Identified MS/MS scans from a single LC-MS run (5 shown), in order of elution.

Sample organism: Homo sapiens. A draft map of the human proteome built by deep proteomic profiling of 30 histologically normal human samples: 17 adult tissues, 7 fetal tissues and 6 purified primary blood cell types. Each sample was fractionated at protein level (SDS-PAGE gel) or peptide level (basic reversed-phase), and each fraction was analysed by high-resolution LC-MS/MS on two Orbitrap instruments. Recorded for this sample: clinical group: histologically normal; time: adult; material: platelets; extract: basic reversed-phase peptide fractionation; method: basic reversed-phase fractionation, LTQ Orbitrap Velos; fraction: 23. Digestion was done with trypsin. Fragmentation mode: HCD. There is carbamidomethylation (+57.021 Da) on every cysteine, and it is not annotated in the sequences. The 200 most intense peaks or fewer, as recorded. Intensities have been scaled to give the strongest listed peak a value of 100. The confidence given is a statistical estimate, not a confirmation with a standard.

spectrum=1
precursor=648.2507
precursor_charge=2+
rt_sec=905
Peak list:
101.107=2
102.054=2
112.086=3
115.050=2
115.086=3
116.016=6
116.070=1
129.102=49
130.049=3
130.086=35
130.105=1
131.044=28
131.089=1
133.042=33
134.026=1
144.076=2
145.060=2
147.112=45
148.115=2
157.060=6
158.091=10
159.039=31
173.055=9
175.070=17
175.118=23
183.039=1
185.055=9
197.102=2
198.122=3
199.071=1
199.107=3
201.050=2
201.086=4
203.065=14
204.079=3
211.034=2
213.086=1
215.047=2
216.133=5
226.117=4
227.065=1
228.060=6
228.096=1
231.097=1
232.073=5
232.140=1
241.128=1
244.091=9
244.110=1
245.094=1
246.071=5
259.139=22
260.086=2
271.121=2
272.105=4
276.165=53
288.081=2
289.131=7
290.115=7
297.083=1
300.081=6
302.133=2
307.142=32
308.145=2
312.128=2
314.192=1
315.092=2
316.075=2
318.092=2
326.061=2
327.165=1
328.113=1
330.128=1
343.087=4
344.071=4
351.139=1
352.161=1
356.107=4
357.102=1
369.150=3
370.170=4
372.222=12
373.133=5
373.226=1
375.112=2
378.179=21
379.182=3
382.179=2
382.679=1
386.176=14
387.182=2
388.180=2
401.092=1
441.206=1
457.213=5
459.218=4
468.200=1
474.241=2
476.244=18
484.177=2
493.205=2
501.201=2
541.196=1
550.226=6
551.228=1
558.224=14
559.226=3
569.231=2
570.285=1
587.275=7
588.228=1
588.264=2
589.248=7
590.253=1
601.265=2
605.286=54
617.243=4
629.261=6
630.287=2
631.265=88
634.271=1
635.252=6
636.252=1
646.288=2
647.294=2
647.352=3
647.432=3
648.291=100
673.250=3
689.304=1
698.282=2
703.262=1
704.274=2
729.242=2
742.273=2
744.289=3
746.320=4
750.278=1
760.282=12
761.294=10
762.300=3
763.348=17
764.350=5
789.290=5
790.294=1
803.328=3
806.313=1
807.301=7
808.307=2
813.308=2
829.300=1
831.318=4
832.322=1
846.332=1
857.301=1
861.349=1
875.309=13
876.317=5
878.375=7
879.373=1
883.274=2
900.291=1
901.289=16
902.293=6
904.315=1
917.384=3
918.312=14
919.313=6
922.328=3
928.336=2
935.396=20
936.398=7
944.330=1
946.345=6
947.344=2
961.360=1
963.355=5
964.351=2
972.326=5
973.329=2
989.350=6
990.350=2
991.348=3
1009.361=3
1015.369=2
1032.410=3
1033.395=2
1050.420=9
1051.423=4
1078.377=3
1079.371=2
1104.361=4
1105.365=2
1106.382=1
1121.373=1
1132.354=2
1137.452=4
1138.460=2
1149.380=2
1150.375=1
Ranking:
1. [+43.0058]-DSDGDGRGDACK (near certain)
Mods: carbamylation on the N-terminus
Molecular formula: C46H74N18O24S
Bonds covered: 10 of 11
Protein match: Thrombospondin-1 (THBS1, P07996)
Assignments: Imm-K 101.107 | Imm-R-NH3 112.086 | y1-H2O 129.102 | y1-NH3 130.086 | y1-H2O 13C 130.105 | a1 131.044 | y1-NH3 13C 131.089 | Imm-C(cam) 133.042 | y1 147.112 | y1 13C 148.115 | b1 159.039 | b2-H2O 228.060 | int. GDA 244.091 | int. GDA 13C 245.094 | b2 246.071 | int. SDG 260.086 | int. DGD 288.081 | y2-H2O 289.131 | y2-NH3 290.115 | y2 307.142 | y2 13C 308.145 | b3-H2O 343.087 | int. SDGD 375.112 | y3 378.179 | y3 13C 379.182 | y7++ 382.179 | y7++ 13C 382.679 | int. GDGR 386.176 | int. GDGR 13C 387.182 | y9++ 468.200 | y4 493.205 | y5 550.226 | y5 13C 551.228 | y11++ 569.231 | y6-NH3 689.304 | b7-NH3 729.242 | y7-NH3 746.320 | y7 763.348 | y7 13C 764.350 | y8-NH3 861.349 | y8 878.375 | y8 13C 879.373 | b9-NH3 901.289 | b9-NH3 13C 902.293 | y9-H2O 917.384 | b9 918.312 | b9 13C 919.313 | y9 935.396 | y9 13C 936.398 | a10 961.360 | b10-NH3 972.326 | b10-NH3 13C 973.329 | b10 989.350 | b10 13C 990.350 | y10-H2O 1032.410 | y10-NH3 1033.395 | y10 1050.420 | y10 13C 1051.423 | b11-NH3 1132.354 | y11 1137.452 | y11 13C 1138.460 | b11 1149.380 | b11 13C 1150.375

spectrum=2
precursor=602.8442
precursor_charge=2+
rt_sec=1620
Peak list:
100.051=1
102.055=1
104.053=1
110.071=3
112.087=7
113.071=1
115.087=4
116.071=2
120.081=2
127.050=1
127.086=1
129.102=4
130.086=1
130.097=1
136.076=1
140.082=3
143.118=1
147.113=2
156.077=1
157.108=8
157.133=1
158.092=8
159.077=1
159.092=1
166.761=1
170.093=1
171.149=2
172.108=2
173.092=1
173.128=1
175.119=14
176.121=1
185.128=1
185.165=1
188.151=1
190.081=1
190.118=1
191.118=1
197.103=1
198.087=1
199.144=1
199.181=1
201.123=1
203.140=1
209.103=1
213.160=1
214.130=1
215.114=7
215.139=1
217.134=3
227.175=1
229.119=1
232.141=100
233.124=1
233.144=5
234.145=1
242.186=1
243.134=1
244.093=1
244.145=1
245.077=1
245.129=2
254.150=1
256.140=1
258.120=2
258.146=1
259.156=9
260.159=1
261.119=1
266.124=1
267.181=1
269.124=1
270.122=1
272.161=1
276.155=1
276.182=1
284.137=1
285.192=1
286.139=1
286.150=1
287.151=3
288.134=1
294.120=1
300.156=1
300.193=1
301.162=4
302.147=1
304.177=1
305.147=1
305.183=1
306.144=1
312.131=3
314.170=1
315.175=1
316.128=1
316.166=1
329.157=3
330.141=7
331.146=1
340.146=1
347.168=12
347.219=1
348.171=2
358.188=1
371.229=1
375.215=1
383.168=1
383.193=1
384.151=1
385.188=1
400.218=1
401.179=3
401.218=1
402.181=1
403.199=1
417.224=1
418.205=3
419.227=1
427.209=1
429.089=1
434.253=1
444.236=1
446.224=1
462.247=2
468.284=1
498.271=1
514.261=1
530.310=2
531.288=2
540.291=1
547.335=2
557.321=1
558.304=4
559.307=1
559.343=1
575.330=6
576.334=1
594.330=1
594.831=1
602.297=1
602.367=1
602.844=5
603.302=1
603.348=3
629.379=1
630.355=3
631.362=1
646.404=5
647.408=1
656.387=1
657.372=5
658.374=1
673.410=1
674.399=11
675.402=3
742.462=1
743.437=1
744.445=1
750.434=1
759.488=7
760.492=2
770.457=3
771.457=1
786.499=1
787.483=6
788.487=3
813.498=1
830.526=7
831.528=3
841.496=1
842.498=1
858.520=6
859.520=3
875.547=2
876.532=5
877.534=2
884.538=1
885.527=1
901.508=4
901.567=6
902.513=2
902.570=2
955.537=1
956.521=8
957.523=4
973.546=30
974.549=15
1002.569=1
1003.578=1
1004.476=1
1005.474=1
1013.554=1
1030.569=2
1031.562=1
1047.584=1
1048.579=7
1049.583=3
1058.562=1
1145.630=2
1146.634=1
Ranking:
1. RFASIVIAN[+0.9840]GR (near certain)
Mods: deamidation on N9
Molecular formula: C53H89N17O15
Bonds covered: 10 of 10
Protein match: Cas scaffolding protein family member 4 (CASS4, Q9NQ75)
Assignments: Imm-R-NH3 112.087 | Imm-F 120.081 | y1-H2O 157.108 | int. IA-CO 157.133 | y1-NH3 158.092 | int. AS 159.077 | int. SI-CO 173.128 | y1 175.119 | y1 13C 176.121 | int. IA 185.128 | int. IV-CO 185.165 | int. SI 201.123 | int. IV 213.160 | y2-H2O 214.130 | y2-NH3 215.114 | y2 232.141 | y2 13C 233.144 | int. AN[+0.9840]G 244.093 | int. ASI-H2O 254.150 | int. ASI 272.161 | a2 276.182 | b2-NH3 287.151 | int. FAS-H2O 288.134 | int. IAN[+0.9840] 300.156 | int. SIV 300.193 | b2 304.177 | int. FAS 306.144 | y3-H2O 329.157 | y3-NH3 330.141 | y3-NH3 13C 331.146 | y3 347.168 | a3 347.219 | y3 13C 348.171 | b3-NH3 358.188 | int. ASIV 371.229 | b3 375.215 | y4-NH3 401.179 | y4-NH3 13C 402.181 | y4 418.205 | int. FASI 419.227 | a4 434.253 | b4-H2O 444.236 | b4 462.247 | y5-NH3 514.261 | y5 531.288 | a5 547.335 | b5-H2O 557.321 | b5-NH3 558.304 | b5-NH3 13C 559.307 | b5 575.330 | b5 13C 576.334 | prec-NH3++ 594.330 | prec-NH3++ 13C 594.831 | prec++ 602.844 | prec++ 13C 603.348 | y6 630.355 | y6 13C 631.362 | a6 646.404 | a6 13C 647.408 | b6-H2O 656.387 | b6-NH3 657.372 | b6-NH3 13C 658.374 | b6 674.399 | b6 13C 675.402 | y7 743.437 | y7 13C 744.445 | a7 759.488 | a7 13C 760.492 | b7-NH3 770.457 | b7-NH3 13C 771.457 | b7 787.483 | b7 13C 788.487 | a8 830.526 | a8 13C 831.528 | b8-NH3 841.496 | b8-NH3 13C 842.498 | b8 858.520 | b8 13C 859.520 | y9 901.508 | y9 13C 902.513 | b9-H2O 955.537 | b9-NH3 956.521 | b9-NH3 13C 957.523 | b9 973.546 | b9 13C 974.549 | a10 1002.569 | a10 13C 1003.578 | b10 1030.569 | y10 1048.579 | y10 13C 1049.583

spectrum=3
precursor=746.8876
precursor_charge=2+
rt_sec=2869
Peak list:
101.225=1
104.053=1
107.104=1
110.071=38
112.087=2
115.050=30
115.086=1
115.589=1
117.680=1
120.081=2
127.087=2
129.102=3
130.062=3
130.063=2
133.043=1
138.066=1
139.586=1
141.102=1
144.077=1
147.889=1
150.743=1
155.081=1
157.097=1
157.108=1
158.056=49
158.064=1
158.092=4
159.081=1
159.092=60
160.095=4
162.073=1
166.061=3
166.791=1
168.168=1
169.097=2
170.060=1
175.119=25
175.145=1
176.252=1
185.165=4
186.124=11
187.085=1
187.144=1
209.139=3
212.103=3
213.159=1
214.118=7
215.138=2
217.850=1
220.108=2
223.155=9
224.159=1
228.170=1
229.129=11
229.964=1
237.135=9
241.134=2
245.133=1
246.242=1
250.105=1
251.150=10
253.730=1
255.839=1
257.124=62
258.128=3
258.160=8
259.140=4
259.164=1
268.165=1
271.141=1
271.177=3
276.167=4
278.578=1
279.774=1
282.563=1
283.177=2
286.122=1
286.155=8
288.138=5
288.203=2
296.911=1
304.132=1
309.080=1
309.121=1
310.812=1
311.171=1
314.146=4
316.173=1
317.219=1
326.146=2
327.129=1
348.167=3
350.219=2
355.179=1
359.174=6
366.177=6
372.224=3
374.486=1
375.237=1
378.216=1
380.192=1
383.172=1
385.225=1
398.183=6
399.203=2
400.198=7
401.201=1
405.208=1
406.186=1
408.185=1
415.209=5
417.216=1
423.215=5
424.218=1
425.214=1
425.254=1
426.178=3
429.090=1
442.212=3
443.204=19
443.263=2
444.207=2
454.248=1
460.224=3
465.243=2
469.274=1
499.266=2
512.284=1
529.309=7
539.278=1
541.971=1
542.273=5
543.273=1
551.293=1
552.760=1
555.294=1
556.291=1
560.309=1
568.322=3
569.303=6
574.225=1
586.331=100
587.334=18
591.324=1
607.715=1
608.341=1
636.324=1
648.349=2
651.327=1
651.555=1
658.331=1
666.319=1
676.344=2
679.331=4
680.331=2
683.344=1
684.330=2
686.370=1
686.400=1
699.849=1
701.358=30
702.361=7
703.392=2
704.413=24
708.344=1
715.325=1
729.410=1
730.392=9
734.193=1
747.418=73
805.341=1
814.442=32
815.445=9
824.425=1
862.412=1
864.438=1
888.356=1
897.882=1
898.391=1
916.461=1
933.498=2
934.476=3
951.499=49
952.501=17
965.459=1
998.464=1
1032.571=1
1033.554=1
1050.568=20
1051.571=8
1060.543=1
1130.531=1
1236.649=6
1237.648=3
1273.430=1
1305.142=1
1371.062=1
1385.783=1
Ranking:
1. [+43.0058]-NVWVHLDGPGVTR (near certain)
Mods: carbamylation on the N-terminus
Molecular formula: C66H101N21O19
Bonds covered: 11 of 12
Protein match: Coagulation factor XIII A chain (F13A1, P00488)
Assignments: Imm-H 110.071 | Imm-R-NH3 112.087 | int. GP-CO 127.087 | int. GV-CO 129.102 | a1 130.062 | int. GP 155.081 | int. GV 157.097 | y1-H2O 157.108 | b1 158.056 | y1-NH3 158.092 | Imm-W 159.092 | Imm-W 13C 160.095 | y1 175.119 | int. VH-CO 209.139 | int. GPG 212.103 | int. HL-CO 223.155 | int. HL-CO 13C 224.159 | a2 229.129 | int. VH 237.135 | int. HL 251.150 | b2 257.124 | b2 13C 258.128 | int. VW-CO 258.160 | y2-NH3 259.140 | int. VW-CO 13C 259.164 | y2 276.167 | int. VW 286.155 | int. GPGV 311.171 | int. DGPG 327.129 | int. VHL 350.219 | int. HLD 366.177 | y3 375.237 | int. VWV 385.225 | a3 415.209 | int. WVH 423.215 | int. WVH 13C 424.218 | b3-NH3 426.178 | b3 443.204 | b3 13C 444.207 | int. VHLD 465.243 | y5-NH3 512.284 | y5 529.309 | b4 542.273 | b4 13C 543.273 | y6-H2O 568.322 | y6-NH3 569.303 | y6 586.331 | y6 13C 587.334 | b5 679.331 | b5 13C 680.331 | y7-H2O 683.344 | y7-NH3 684.330 | y7 701.358 | y7 13C 702.361 | y8 814.442 | y8 13C 815.445 | y9-H2O 933.498 | y9-NH3 934.476 | y9 951.499 | y9 13C 952.501 | y10 1050.568 | y10 13C 1051.571 | y11 1236.649 | y11 13C 1237.648

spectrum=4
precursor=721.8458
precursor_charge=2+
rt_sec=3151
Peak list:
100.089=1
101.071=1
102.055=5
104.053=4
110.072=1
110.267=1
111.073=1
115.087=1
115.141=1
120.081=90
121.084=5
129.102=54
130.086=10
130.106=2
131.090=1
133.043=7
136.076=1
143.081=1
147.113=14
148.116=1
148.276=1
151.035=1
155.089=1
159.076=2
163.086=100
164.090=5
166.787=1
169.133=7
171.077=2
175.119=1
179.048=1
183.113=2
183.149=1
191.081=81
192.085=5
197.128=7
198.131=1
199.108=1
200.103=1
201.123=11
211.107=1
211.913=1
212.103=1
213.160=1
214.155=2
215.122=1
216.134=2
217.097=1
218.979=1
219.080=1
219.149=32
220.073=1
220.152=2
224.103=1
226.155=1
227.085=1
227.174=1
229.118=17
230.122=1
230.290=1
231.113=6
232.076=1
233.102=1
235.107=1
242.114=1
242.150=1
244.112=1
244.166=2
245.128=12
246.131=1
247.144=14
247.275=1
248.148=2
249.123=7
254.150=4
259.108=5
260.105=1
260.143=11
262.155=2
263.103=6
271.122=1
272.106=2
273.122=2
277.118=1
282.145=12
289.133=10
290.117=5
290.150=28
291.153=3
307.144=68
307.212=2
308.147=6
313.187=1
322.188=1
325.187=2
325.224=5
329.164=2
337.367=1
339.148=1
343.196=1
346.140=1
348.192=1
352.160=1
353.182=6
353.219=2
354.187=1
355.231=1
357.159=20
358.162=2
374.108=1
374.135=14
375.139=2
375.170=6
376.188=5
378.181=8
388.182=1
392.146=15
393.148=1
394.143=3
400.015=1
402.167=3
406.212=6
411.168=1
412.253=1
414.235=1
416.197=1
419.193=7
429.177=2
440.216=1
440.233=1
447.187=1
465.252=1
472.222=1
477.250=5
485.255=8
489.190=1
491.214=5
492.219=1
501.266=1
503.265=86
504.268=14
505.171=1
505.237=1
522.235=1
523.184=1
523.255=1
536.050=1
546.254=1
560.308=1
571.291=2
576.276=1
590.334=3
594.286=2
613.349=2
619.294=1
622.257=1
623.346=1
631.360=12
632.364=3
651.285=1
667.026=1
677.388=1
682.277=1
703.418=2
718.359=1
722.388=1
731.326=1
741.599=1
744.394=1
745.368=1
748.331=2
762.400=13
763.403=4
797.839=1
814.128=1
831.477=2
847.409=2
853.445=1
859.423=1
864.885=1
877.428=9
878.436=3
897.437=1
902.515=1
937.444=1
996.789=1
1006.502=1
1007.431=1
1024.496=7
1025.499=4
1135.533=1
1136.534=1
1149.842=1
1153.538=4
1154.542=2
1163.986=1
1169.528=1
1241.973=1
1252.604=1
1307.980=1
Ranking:
1. [+43.0058]-FVEFDMKPVCK (near certain)
Mods: carbamylation on the N-terminus
Molecular formula: C65H99N15O18S2
Bonds covered: 10 of 10
Assignments: Imm-E 102.055 | Imm-M 104.053 | Imm-F 120.081 | Imm-F 13C 121.084 | y1-H2O 129.102 | y1-NH3 130.086 | y1-H2O 13C 130.106 | y1-NH3 13C 131.090 | Imm-C(cam) 133.043 | y1 147.113 | y1 13C 148.116 | a1 163.086 | a1 13C 164.090 | int. PV-CO 169.133 | b1 191.081 | b1 13C 192.085 | int. PV 197.128 | int. PV 13C 198.131 | int. VE-CO 201.123 | int. VE-H2O 211.107 | int. KP 226.155 | int. VE 229.118 | int. VE 13C 230.122 | int. FD-CO 235.107 | int. EF-CO 249.123 | int. EF-H2O 259.108 | int. VC 260.105 | int. MK 260.143 | a2 262.155 | int. FD 263.103 | int. EF 277.118 | y2-H2O 289.133 | y2-NH3 290.117 | b2 290.150 | b2 13C 291.153 | y2 307.144 | y2 13C 308.147 | int. KPV 325.224 | int. PVC 357.159 | int. PVC 13C 358.162 | int. EFD-H2O 374.135 | int. EFD-H2O 13C 375.139 | int. DMK 375.170 | int. VEF 376.188 | int. EFD 392.146 | int. EFD 13C 393.148 | int. FDM 394.143 | y3 406.212 | b3 419.193 | int. DMKP 472.222 | y4-H2O 485.255 | int. VEFD 491.214 | int. VEFD 13C 492.219 | y4 503.265 | y4 13C 504.268 | int. FDMK 522.235 | int. EFDM 523.184 | y5 631.360 | y5 13C 632.364 | y6-NH3 745.368 | y6 762.400 | y6 13C 763.403 | y7-H2O 859.423 | y7 877.428 | y7 13C 878.436 | y8 1024.496 | y8 13C 1025.499 | y9-H2O 1135.533 | y9-H2O 13C 1136.534 | y9 1153.538 | y9 13C 1154.542 | y10 1252.604

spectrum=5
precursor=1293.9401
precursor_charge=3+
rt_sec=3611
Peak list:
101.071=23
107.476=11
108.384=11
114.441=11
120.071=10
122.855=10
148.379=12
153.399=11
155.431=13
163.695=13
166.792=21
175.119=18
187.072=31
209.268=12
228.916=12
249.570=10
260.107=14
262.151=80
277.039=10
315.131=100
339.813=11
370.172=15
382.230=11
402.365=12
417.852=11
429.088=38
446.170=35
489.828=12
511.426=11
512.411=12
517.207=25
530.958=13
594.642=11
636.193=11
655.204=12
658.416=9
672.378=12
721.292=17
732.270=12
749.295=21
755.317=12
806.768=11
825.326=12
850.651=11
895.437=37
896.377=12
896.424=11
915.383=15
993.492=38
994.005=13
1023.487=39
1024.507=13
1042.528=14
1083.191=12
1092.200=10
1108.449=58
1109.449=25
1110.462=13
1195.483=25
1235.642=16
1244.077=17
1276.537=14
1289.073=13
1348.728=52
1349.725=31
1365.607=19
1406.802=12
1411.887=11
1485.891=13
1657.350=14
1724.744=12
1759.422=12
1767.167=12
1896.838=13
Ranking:
1. GEQMASYFGHSVAVTDVN[+0.9840]GDGRHDLLVGAPLYMESR (very likely)
Mods: deamidation on N18
Molecular formula: C167H255N47O56S2
Bonds covered: 13 of 35
Protein match: Integrin alpha-IIb (ITGA2B, P08514)
Assignments: Imm-Q 101.071 | y1 175.119 | b2 187.072 | int. QM 260.107 | y2 262.151 | b3 315.131 | b4 446.170 | b5 517.207 | b7-H2O 749.295 | y7 895.437 | y18++ 993.492 | y9 1023.487 | b10 1108.449 | b10 13C 1109.449 | b10 13C2 1110.462 | b11 1195.483 | y11 1235.642 | b12-H2O 1276.537 | y12 1348.728 | y12 13C 1349.725